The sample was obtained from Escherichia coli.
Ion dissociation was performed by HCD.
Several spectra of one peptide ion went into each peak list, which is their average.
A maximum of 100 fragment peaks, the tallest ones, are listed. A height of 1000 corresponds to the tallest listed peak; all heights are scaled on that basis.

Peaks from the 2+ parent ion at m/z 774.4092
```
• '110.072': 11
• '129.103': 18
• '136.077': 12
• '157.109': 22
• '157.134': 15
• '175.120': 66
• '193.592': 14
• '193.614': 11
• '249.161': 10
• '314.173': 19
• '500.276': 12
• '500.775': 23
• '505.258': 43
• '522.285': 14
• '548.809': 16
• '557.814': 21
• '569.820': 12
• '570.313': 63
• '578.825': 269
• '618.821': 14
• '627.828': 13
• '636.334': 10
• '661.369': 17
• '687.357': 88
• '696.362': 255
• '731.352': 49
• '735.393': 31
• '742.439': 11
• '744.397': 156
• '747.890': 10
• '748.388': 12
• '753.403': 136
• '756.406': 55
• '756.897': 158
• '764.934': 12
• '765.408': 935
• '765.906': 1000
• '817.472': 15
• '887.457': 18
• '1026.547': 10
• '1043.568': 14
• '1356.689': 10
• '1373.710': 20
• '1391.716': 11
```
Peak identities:
y1 +R	175.12
y6	731.35
y7 +R	887.46
y9^2 +LR	578.83
y10^2 +D	636.33
b5	661.37
b6 +R	817.47
b8 +PE	1043.57
b8^2	522.29
b11 +MAQ	1373.71
b11^2	687.36
y1-H2O	157.11
y9-H2O^2	569.82
y9-NH3^2	570.31
y10-NH3^2	627.83
b8-NH3	1026.55
b11-NH3	1356.69
a2	249.16
precursor-H2O^2	765.41
precursor-NH3^2	765.91
Y immonium	136.08
Putative peptide: YLDLRRPEMAQR, good
Backbone bonds with an ion: 6 of 11
From protein: Aspartate--tRNA ligase (aspS, P21889)
Protein positions: 126-137
Organism: Escherichia coli